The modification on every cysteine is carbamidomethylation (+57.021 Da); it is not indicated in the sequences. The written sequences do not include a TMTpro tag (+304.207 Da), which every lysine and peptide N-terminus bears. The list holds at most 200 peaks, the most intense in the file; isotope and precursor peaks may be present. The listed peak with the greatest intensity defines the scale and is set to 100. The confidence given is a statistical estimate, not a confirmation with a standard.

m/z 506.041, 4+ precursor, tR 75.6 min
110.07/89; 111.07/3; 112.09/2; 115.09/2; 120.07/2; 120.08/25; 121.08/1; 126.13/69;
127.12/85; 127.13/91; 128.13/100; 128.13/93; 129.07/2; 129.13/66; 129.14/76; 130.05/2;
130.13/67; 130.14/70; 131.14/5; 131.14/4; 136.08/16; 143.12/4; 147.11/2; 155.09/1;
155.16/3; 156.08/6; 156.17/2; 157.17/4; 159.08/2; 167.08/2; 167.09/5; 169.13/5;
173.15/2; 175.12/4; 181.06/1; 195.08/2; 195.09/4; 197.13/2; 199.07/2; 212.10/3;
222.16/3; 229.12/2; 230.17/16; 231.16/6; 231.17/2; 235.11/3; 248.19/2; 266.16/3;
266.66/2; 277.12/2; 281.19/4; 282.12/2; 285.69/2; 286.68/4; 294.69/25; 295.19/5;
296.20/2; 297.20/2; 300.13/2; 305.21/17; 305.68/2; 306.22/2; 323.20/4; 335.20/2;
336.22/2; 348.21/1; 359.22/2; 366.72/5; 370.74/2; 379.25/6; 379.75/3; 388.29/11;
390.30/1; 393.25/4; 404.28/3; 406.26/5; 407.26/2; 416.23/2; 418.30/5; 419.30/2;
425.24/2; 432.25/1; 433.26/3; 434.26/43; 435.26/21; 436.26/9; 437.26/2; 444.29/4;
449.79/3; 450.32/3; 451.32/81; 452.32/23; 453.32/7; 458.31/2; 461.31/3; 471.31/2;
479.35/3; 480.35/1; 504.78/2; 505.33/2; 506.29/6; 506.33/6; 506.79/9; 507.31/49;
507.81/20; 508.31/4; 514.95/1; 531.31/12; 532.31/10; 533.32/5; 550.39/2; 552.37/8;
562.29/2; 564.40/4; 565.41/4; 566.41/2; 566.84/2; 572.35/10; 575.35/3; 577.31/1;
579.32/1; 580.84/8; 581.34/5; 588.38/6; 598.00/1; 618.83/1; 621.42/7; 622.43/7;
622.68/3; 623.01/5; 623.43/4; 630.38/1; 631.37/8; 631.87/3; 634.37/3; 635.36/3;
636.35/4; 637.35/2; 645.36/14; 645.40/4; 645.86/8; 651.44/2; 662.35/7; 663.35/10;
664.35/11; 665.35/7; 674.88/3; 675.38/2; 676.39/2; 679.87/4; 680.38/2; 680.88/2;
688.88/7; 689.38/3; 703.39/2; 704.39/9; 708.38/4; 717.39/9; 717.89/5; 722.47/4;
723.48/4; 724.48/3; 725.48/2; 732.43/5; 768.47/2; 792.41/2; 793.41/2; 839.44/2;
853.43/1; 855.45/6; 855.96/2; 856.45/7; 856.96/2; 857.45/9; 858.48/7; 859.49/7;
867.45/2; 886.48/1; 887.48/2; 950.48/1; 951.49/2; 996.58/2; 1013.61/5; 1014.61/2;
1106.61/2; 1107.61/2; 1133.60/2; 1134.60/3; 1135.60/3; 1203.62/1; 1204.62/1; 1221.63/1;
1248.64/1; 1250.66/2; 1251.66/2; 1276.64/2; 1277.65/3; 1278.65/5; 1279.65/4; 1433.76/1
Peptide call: RQPVLDFESGHK - very strong
Mods: only the fixed ones; Calculated mass: 2020.1351 Da; Matched intensity: 66%; Bond coverage: 9 of 11; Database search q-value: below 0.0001; Protein's organism: Homo sapiens; Observed mass: 2020.135 Da; Order taken from the database: Q2-V4
Peaks accounted for: 128.13 is reporter; 128.13 is reporter; 127.13 is reporter; 110.07 is immonium H; 127.12 is reporter; 451.32 is y1; 129.14 is reporter; 130.14 is reporter; 126.13 is reporter; 130.13 is reporter; 129.13 is reporter; 120.08 is immonium F; 294.69 is y2^2+; 452.32 is y1 isotope; 305.21 is intact tag; 645.36 is b8^2+; 572.35 is b2-17; 717.39 is b10^2+; 580.84 is b7^2+; 645.86 is b8^2+ isotope; 688.88 is b9^2+; 453.32 is y1 2nd isotope; 588.38 is y2; 231.16 is b1^2+; 581.34 is b7^2+ isotope; 131.14 is reporter; 295.19 is y2^2+ isotope; 366.72 is y4^2+; 732.43 is y4; 167.09 is int GH-28; 717.89 is b10^2+ isotope; 1013.61 is b6; 169.13 is int PV-28; 131.14 is reporter; 393.25 is b4^2+; 708.38 is b10-18^2+; 323.20 is y3^2+; 286.68 is b2-17^2+; 645.40 is y3; 636.35 is b8-18^2+; 195.09 is int GH; 679.87 is b9-18^2+; 449.79 is b5^2+; 111.07 is immonium H isotope; 689.38 is b9^2+ isotope; 461.31 is b1; 768.47 is b4-17; 306.22 is intact tag isotope; 197.13 is int PV; 680.38 is b9-18^2+ isotope; 1014.61 is b6 isotope; 425.24 is int PVLD; 562.29 is y7^2+; 277.12 is int FE; 335.20 is b3-17^2+; 229.12 is int LD; 282.12 is int SGH; 680.88 is b9-18^2+ 2nd isotope; 996.58 is b6-17; 112.09 is immonium R-17; 618.83 is y8^2+; 1433.76 is b10; 121.08 is immonium F isotope
Further peaks fit a co-eluting peptide: VGNEYVTK (3+, m/z 506.63): 552.37 is y2; 575.35 is b3; 651.44 is y3; 704.39 is b4; 867.45 is b5

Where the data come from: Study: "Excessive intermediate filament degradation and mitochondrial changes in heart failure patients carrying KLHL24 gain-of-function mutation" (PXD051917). Sampled organism(s): Homo sapiens. The digestion used trypsin. Acquisition details: instrument Orbitrap Exploris 480, fragmentation HCD.